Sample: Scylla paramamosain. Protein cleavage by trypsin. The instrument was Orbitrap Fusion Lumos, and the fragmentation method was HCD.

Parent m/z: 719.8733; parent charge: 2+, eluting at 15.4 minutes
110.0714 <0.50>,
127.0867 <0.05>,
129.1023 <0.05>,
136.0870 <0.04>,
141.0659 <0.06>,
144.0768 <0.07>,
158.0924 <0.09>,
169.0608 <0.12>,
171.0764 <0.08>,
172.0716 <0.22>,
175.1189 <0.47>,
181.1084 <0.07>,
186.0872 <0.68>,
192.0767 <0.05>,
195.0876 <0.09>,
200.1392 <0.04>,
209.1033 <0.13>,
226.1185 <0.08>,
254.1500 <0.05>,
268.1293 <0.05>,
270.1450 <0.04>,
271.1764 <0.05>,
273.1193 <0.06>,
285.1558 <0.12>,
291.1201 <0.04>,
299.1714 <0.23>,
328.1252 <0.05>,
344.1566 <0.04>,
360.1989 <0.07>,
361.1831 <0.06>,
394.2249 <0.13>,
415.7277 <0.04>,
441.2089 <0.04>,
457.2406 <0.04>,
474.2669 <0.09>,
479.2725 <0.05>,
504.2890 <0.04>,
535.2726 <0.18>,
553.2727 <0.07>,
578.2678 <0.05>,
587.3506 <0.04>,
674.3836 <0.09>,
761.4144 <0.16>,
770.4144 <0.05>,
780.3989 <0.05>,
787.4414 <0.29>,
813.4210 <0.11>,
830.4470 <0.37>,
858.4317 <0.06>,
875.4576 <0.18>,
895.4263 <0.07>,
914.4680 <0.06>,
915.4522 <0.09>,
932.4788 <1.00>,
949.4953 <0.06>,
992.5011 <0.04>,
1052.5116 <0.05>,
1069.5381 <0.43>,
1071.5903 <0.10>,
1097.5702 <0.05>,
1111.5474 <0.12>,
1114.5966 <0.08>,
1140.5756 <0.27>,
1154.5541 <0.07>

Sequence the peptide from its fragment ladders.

From precursor m/z 719.8733 and charge 2+, the neutral mass comes to 1437.732 Da.

Start at 19.018 (water plus a proton) and follow the y series from the C-terminus:
y1 175.1189: +156.1011 = R
y(n) 361.1831: +186.0642 = possibly W, or A + D, or E + G
y(n) 474.2669: +113.0838 = L/I
y(n) 587.3506: +113.0837 = L/I
y(n) 674.3836: +87.0330 = S
y(n) 761.4144: +87.0308 = S
y(n) 875.4576: +114.0432 = N
y(n) 932.4788: +57.0212 = G
y(n) 1069.5381: +137.0593 = H
y(n) 1140.5756: +71.0375 = A
Remaining mass between the last y ion and MH+: 298.16 = a gap, not read here

Beginning at a proton (1.007), read the b ions from the N-terminus:
b2 186.0872: +185.0799 = possibly A + N, or G + Q
b3 299.1714: +113.0842 = L/I

Putting the steps together: <185.0799>LAHGNSSLL<186.0642>R. This is not a full sequence. L stands for leucine or isoleucine, which have the same mass.

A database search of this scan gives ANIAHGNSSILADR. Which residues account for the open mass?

AN accounts for the 185.0799 gap (calc. 185.080).
AD accounts for the 186.0642 gap (calc. 186.064).
The whole peptide comes to 1437.732 Da, against 1437.732 measured.

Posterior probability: 99%
Fragment assignments: 110.07 -> imm(H), 144.08 -> int. GN-CO, 158.09 -> a2, 169.06 -> b2-NH3, 172.07 -> int. GN, 175.12 -> y1, 181.11 -> int. AH-CO, 186.09 -> b2, 195.09 -> int. HG, 209.10 -> int. AH, 271.18 -> a3, 273.12 -> y2-NH3, 299.17 -> b3, 344.16 -> y3-NH3, 361.18 -> y3, 457.24 -> y4-NH3, 474.27 -> y4, 535.27 -> y10 2+, 587.35 -> y5, 674.38 -> y6, 761.41 -> y7, 858.43 -> y8-NH3, 875.46 -> y8, 914.47 -> y9-H2O, 915.45 -> y9-NH3, 932.48 -> y9, 1052.51 -> y10-NH3, 1069.54 -> y10, 1140.58 -> y11